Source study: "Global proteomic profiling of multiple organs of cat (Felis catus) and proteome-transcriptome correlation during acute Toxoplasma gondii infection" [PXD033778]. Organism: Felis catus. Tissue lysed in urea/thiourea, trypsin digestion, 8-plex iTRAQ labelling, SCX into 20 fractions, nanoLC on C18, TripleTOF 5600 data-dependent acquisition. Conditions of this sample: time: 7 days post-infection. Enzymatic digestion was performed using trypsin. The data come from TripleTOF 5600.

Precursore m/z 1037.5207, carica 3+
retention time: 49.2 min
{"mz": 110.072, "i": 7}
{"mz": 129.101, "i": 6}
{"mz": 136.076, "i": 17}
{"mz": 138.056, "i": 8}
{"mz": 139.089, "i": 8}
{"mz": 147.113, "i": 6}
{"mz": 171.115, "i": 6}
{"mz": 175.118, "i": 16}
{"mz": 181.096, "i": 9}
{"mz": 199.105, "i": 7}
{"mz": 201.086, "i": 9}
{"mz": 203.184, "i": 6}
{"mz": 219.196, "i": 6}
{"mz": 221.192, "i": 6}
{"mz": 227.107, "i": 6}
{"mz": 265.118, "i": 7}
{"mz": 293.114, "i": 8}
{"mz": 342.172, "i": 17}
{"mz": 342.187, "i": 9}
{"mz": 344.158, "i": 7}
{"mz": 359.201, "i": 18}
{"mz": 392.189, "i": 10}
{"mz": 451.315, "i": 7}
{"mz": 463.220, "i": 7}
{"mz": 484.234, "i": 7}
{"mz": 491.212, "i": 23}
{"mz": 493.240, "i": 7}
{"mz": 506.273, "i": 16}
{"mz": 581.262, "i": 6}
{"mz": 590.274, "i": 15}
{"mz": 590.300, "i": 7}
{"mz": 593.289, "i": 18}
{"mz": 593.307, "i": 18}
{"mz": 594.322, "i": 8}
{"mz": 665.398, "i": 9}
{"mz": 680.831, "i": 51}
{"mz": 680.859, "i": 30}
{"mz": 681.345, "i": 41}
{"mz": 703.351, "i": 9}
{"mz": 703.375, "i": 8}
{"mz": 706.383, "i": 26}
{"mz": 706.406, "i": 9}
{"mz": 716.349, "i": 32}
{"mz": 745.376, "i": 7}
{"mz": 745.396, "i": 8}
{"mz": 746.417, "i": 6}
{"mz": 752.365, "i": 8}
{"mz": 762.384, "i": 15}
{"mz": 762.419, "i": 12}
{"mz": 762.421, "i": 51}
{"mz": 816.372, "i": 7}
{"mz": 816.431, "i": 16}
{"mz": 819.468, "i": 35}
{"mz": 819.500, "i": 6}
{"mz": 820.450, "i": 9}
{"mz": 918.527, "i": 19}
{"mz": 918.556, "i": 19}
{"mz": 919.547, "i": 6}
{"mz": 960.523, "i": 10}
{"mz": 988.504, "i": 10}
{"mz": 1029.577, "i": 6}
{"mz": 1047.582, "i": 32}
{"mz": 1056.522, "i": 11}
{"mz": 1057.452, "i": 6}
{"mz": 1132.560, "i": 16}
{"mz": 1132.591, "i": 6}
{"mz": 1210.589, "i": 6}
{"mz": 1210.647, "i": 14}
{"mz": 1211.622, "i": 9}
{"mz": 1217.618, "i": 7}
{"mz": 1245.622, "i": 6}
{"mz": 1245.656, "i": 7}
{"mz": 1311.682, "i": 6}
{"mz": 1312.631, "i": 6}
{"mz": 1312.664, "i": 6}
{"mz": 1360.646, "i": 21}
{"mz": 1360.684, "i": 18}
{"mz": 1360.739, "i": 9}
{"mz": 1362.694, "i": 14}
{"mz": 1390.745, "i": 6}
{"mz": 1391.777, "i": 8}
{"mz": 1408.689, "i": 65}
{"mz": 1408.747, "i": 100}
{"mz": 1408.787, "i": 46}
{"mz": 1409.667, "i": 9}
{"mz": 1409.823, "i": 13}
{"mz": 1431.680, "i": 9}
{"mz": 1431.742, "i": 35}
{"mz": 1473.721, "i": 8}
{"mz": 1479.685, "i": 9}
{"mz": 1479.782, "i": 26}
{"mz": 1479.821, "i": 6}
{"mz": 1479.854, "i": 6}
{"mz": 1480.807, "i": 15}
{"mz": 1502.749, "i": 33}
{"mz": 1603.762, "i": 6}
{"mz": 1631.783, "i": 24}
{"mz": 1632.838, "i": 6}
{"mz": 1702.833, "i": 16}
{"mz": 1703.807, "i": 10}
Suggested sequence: [+304.2054]-WRDPESGLDAAEAPTYEVLLSFPSR (confidence 0.99)
Elemental formula: C133[13C]7H212N35[15N]O44
Explained intensity: 48%
Cleavages seen: 19 of 24
Measured neutral mass: 3109.540 Da
Residues whose order the peaks leave open: W1-D3, P4-E5, S6-G7, P23-S24
Peak identities:
  136.08 Y immonium
  175.12 y1
  181.10 internal PT-H2O
  199.11 internal PT
  201.09 internal AE
  265.12 internal TY
  293.11 internal YE
  342.17 y3-NH3
  359.20 y3
  491.21 internal PTYE
  506.27 y4
  593.31 y5
  680.83 b9++
  706.38 y6
  716.35 b10++
  745.40 b3-NH3
  762.42 b3
  819.47 y7
  918.53 y8
  960.52 a5
  988.50 b5
  1029.58 y9-H2O
  1047.58 y9
  1132.56 b7
  1210.65 y10
  1245.66 b8
  1311.68 y11
  1360.68 b9
  1390.75 y12-H2O
  1408.75 y12
  1431.74 b10
  1479.78 y13
  1502.75 b11
  1631.78 b12
  1702.83 b13